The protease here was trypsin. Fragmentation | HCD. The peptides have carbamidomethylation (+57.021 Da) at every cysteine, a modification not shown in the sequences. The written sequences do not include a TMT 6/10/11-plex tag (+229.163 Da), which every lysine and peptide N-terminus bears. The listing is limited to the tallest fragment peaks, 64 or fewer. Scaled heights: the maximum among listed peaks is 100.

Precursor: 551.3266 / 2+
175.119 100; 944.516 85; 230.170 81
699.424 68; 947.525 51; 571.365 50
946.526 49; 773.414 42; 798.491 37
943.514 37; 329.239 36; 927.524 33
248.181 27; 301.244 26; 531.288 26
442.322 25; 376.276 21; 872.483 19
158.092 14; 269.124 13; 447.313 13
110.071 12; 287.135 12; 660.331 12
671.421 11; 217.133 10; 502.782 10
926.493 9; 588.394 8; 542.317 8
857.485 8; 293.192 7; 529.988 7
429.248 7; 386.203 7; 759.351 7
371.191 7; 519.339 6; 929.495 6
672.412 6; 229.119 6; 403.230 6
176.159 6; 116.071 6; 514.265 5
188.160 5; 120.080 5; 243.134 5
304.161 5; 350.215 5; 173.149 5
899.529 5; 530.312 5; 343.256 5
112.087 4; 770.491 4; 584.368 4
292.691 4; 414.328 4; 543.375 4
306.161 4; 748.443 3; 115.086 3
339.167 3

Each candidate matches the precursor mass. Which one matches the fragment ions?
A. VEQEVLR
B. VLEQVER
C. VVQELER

Answer: B (VLEQVER). Ion matches (b and y): 4 for A, 11 for B and 6 for C.

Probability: 99%
Assignments: 112.087 (imm(R-NH3)) | 158.092 (y1-NH3) | 175.119 (y1) | 229.119 (internal VE) | 230.170 (whole tag) | 243.134 (internal LE) | 287.135 (y2-NH3) | 301.244 (a1) | 304.161 (y2) | 329.239 (b1) | 371.191 (internal LEQ) | 386.203 (y3-NH3) | 403.230 (y3) | 414.328 (a2) | 442.322 (b2) | 514.265 (y4-NH3) | 531.288 (y4) | 542.317 (precursor-H2O²⁺) | 543.375 (a3) | 571.365 (b3) | 660.331 (y5) | 699.424 (b4) | 773.414 (y6) | 798.491 (b5)